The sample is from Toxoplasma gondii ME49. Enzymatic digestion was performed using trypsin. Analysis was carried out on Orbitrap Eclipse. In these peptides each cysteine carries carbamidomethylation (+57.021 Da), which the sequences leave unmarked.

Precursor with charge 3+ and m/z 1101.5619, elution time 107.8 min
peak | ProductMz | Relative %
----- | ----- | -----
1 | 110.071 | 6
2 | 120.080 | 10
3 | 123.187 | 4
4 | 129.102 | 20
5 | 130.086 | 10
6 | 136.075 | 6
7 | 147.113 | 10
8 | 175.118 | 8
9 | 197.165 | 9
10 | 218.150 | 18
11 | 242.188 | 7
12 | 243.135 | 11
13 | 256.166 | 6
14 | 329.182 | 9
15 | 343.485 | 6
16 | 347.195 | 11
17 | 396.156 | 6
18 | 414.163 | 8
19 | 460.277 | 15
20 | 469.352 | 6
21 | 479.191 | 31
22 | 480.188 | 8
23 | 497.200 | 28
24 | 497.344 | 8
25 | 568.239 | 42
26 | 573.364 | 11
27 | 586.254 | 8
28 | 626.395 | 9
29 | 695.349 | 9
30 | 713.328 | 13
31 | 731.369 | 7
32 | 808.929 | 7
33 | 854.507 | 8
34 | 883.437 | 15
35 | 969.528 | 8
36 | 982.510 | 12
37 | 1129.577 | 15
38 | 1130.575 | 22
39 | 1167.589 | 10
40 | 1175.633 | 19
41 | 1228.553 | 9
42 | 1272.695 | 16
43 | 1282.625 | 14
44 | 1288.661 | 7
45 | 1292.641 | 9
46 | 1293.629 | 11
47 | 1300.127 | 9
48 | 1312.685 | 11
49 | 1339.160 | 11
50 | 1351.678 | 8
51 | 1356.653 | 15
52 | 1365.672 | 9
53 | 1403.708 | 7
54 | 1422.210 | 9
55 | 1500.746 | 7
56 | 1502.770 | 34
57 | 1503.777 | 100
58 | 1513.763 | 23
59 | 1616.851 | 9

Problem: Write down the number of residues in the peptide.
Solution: Residue count: 30.

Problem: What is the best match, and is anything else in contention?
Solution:
1. KIAALEIDDFGDTSTLVNSHCLESLIIEAK 0.99

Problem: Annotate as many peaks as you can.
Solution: 147.113 (y1 +K) | 218.150 (y2 +A) | 347.195 (y3 +E) | 460.277 (y4 +I) | 573.364 (y5 +I) | 1175.633 (y10) | 1312.685 (y11 +H) | 1513.763 (y13 +NS) | 1167.589 (y21²⁺) | 1282.625 (y23²⁺ +DD) | 1339.160 (y24²⁺ +I) | 242.188 (b2 +KI) | 497.344 (b5 +AAL) | 626.395 (b6 +E) | 854.507 (b8 +ID) | 969.528 (b9 +D) | 1288.661 (b12 +FGD) | 695.349 (b13²⁺ +T) | 1365.672 (b25²⁺) | 1422.210 (b26²⁺ +I) | 129.102 (y1-H2O) | 130.086 (y1-NH3) | 329.182 (y3-H2O) | 1300.127 (b24-H2O²⁺) | 1356.653 (b25-H2O²⁺) | 469.352 (a5) | 256.166 (internal IAA) | 110.071 (H immonium) | 120.080 (F immonium)

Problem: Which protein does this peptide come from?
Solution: Acetyl-coenzyme A synthetase (TGME49_266640, A0A125YT21), residues 675 to 704.

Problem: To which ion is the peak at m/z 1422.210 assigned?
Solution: It is b26²⁺ at m/z 1422.210: the first 26 residues (KIAALEIDDFGDTSTLVNSHCLESLI), charge 2+.